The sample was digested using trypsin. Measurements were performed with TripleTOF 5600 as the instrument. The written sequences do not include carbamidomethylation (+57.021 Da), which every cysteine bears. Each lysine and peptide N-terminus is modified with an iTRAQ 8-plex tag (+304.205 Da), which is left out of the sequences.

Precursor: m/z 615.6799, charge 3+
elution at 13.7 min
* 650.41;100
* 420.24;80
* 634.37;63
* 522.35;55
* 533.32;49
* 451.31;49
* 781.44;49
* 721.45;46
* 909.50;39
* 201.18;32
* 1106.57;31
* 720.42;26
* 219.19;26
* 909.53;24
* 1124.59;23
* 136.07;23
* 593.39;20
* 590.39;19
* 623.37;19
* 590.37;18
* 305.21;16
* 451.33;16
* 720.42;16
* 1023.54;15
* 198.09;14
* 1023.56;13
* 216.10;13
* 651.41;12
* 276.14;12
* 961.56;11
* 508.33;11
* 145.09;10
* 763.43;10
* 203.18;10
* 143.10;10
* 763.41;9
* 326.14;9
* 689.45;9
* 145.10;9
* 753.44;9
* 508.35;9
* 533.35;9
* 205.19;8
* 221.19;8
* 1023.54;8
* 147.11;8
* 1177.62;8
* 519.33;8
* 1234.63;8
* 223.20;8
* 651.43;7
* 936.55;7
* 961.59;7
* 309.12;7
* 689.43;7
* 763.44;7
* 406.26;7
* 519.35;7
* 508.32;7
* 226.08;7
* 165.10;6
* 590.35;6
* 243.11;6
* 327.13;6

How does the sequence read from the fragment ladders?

Precursor record: m/z 615.6799 | charge 3+ | neutral mass 1844.018 Da.

y ions in order from the C-terminus, measured from water plus a proton (19.018):
y1 451.31: +432.29 = K(+304.21)
y2 522.35: +71.04 = A
y3 593.39: +71.04 = A
y4 650.41: +57.02 = G
y5 721.45: +71.04 = A
y7 936.55: +215.10 = a gap consistent with N + T, or Q + S
Delta (MH+ - last y): 908.48 = residues not identified by this step

b ions, from the N-terminus, starting at a proton (1.007):
b1 420.24: +419.23 = D with the terminal +304.21
b2 533.32: +113.08 = L/I
b3 634.37: +101.05 = T
b4 781.44: +147.07 = F
b5 909.50: +128.06 = Q
b6 1023.54: +114.04 = N
b7 1124.59: +101.05 = T

DITFQNTAGAAK, calculated mass 1844.025 Da, is the peptide that was matched. The steps do not tell L from I, so the letters chosen there are not shown by the ladders.

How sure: very strong
Fragment assignments: 198.09 int(NT-H2O), 216.10 int(NT), 243.11 int(QN), 276.14 int(FQ), 305.21 cleaved tag, 420.24 b1, 451.31 y1, 522.35 y2, 533.32 b2, 593.39 y3, 634.37 b3, 650.41 y4, 721.45 y5, 763.43 b4-H2O, 781.44 b4, 909.50 b5, 936.55 y7, 1023.54 b6, 1106.57 b7-H2O, 1124.59 b7, 1177.62 b8-H2O, 1234.63 b9-H2O